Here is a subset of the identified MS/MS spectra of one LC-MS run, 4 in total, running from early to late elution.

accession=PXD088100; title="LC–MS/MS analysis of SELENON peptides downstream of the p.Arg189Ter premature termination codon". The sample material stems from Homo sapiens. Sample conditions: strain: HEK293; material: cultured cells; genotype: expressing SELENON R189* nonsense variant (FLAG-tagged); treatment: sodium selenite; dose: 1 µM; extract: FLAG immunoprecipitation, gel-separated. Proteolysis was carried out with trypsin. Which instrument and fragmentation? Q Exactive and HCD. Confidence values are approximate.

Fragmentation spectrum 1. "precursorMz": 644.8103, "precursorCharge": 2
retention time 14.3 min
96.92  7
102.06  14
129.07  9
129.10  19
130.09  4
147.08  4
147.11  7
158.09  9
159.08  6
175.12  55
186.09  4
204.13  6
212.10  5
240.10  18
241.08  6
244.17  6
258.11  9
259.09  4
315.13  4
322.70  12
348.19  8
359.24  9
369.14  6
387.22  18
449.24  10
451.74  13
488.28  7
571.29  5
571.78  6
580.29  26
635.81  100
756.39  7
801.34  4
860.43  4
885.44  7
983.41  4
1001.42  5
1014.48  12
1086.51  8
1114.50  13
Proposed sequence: EQEEEREAIR
Match confidence: near certain, 99%
Alternatives: none in contention
Error: +0.4 ppm | Precursor neutral mass: 1287.606 Da
Fragment annotation:
* 635.81 = precursor-H2O++
* 175.12 = y1+
* 580.29 = y9++
* 240.10 = b2-H2O+
* 387.22 = y6++
* 102.06 = a1+
* 451.74 = y7++
* 1114.50 = b9+
* 322.70 = y5++
* 1014.48 = y8-NH3+
* 158.09 = y1-NH3+
* 359.24 = y3+
* 258.11 = b2+
* 1086.51 = a9+
* 885.44 = y7-NH3+
* 488.28 = y4+
* 756.39 = y6-NH3+
* 571.78 = y9-NH3++
* 241.08 = b2-NH3+
* 369.14 = b3-H2O+
* 1001.42 = b8+
* 571.29 = y9-H2O++
* 259.09 = int(EE)
* 983.41 = b8-H2O+
* 801.34 = b6+

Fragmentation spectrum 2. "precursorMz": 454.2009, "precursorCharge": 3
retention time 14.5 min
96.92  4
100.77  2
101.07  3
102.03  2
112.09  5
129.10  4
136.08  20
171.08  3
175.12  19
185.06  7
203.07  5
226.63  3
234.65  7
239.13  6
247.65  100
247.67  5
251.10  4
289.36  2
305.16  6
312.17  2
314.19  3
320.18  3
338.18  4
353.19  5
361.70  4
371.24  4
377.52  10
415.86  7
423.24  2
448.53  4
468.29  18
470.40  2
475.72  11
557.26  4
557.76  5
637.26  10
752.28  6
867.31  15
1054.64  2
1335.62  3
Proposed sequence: DDYSRDDYRR
Match confidence: very likely, 90%
Alternatives: none in contention
Error: +0.4 ppm | Precursor neutral mass: 1359.581 Da
Fragment annotation:
* 247.65 = y3++
* 136.08 = imm. Y
* 175.12 = y1+
* 867.31 = b7+
* 475.72 = y7-NH3++
* 377.52 = y8+++
* 637.26 = b5+
* 415.86 = y9+++
* 752.28 = b6+
* 305.16 = y4++
* 239.13 = y3-NH3++
* 112.09 = imm. R-NH3
* 203.07 = a2+
* 557.76 = y8-NH3++ 13C
* 251.10 = int(YS)
* 557.26 = y8-NH3++
* 448.53 = precursor-NH3+++
* 314.19 = y2-NH3+

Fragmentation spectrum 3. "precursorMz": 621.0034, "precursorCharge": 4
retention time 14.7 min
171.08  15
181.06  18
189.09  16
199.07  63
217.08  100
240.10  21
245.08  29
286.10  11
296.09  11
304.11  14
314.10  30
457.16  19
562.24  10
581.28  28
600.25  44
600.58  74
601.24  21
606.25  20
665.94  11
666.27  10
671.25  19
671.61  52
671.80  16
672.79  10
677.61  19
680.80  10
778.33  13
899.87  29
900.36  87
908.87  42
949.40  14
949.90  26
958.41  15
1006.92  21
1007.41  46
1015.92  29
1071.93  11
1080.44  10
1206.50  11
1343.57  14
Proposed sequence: QQQEKEDAEHHPDEDVDESES
Match confidence: very likely, 90%
Alternatives: none in contention
Error: -0.1 ppm | Precursor neutral mass: 2479.984 Da
Fragment annotation:
* 217.08 = y2-H2O+
* 900.36 = b15-NH3++
* 1007.41 = b17-NH3++
* 908.87 = b15++
* 899.87 = b15-H2O++
* 1015.92 = b17++
* 245.08 = int(ED)
* 949.90 = b16-NH3++
* 240.10 = b2-NH3+
* 1006.92 = b17-H2O++
* 606.25 = b15+++
* 671.25 = int(PDEDVD)
* 457.16 = int(PDED)
* 677.61 = b17+++
* 671.80 = b11-H2O++
* 958.41 = b16++
* 304.11 = y3-H2O+
* 949.40 = b16-H2O++
* 1343.57 = b11-NH3+
* 778.33 = b13-NH3++
* 1071.93 = b18-NH3++
* 1206.50 = b10-NH3+
* 680.80 = b11++
* 1080.44 = b18++

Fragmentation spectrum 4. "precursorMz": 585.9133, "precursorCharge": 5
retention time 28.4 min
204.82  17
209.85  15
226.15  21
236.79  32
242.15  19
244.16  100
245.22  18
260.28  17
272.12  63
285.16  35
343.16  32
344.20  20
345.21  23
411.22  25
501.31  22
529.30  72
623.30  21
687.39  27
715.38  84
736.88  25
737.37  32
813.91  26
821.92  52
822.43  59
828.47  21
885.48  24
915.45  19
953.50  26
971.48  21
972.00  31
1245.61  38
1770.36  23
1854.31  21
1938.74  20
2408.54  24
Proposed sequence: KGTELWLGVDALGLNIYEHDDKLTPK
Match confidence: very likely, 90%
Alternatives: none in contention
Error: +0.6 ppm | Precursor neutral mass: 2924.530 Da
Fragment annotation:
* 244.16 = y2+
* 715.38 = b6+
* 529.30 = b5+
* 272.12 = int(GVD)
* 822.43 = y14++ 13C
* 821.92 = y14++
* 1245.61 = y10+
* 285.16 = int(GLN)
* 737.37 = y12++ 13C
* 343.16 = int(GVDA)
* 687.39 = a6+
* 953.50 = y8+
* 736.88 = y12++
* 885.48 = b8+
* 345.21 = y3+
* 226.15 = y2-H2O+
* 623.30 = y10++
* 971.48 = y17++
* 828.47 = b7+
* 242.15 = int(ALG)